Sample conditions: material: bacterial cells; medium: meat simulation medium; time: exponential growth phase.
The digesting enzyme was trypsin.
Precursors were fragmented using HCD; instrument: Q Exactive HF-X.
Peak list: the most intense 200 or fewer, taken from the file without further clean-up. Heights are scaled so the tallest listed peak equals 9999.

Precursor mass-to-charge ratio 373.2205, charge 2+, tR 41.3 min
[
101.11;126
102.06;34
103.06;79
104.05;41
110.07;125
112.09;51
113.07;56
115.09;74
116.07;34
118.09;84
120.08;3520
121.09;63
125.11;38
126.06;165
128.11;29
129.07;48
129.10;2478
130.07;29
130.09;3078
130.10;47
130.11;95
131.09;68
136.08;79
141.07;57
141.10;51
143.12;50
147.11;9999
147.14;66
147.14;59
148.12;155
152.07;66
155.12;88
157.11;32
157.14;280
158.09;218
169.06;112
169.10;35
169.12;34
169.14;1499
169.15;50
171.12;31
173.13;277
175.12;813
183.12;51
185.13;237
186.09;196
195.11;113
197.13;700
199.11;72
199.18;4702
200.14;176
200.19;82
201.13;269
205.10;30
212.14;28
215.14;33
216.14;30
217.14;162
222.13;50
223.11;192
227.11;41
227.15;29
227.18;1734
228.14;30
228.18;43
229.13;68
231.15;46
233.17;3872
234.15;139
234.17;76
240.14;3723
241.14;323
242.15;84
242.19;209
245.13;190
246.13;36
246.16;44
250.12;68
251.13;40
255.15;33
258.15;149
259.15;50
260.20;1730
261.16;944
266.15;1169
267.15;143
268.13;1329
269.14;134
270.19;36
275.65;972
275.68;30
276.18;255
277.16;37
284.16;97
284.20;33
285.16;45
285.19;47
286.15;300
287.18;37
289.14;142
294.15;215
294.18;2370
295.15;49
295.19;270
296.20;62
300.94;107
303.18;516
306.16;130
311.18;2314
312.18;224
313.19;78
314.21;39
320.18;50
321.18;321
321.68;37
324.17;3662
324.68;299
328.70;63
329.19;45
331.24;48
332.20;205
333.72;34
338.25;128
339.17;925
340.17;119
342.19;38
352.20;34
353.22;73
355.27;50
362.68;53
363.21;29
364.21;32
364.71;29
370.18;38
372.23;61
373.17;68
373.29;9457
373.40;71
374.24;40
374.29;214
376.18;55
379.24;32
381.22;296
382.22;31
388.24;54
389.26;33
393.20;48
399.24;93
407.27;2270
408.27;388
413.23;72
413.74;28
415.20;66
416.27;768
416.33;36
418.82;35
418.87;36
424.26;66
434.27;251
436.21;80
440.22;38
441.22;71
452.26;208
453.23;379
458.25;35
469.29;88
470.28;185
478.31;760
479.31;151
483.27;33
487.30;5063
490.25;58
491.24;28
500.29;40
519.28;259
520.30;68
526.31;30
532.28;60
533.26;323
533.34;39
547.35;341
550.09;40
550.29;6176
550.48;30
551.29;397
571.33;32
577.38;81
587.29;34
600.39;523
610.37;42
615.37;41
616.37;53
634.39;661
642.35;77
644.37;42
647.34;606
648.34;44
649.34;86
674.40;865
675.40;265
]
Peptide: AN[-17.0265]VALFK (fair, 65%); or none of these (speculative, 35%)
Measured neutral mass: 744.426 Da
Assigned peaks:
147.11 y1
240.14 a3
120.08 immonium F
130.09 y1-NH3
129.10 y1-H2O
294.18 y2
311.18 a4
407.27 y3
268.13 b3
339.17 b4
674.40 y6
478.31 y4
408.27 y3 M+1
241.14 a3 M+1
381.22 int(N[-17.0265]VAL)
295.19 y2 M+1
675.40 y6 M+1
276.18 y2-H2O
312.18 a4 M+1
452.26 b5
332.20 int(ALF)
148.12 y1 M+1
479.31 y4 M+1
269.14 b3 M+1
101.11 immonium K
340.17 b4 M+1
169.06 b2
577.38 y5
131.09 y1-NH3 M+1
250.12 b3-H2O
424.26 a5
121.09 immonium F M+1
141.07 a2
329.19 y6-NH3^2
277.16 y2-NH3
389.26 y3-H2O
284.20 int(VAL)